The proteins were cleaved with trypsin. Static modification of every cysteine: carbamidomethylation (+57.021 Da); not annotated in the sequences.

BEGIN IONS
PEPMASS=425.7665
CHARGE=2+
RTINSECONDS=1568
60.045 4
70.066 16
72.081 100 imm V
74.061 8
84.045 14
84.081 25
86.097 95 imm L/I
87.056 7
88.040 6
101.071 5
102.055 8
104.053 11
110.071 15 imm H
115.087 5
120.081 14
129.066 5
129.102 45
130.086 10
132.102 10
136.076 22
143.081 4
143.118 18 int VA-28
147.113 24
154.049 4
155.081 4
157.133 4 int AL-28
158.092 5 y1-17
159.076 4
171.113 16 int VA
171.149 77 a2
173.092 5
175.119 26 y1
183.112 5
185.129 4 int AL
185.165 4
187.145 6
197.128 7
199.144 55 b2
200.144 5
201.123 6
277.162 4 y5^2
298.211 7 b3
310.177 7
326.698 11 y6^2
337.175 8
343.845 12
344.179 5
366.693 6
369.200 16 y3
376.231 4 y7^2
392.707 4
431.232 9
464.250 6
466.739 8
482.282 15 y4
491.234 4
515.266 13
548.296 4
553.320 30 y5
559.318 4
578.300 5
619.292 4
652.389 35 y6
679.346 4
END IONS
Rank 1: VVVALGHR
P(correct): 99%
Mods: none | Molecular formula: C38H67N13O9 | Error: -0.0 ppm | Share of listed intensity explained: 58% | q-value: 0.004 | Neutral mass: 849.518 Da | Specificity: one end was not made by the enzyme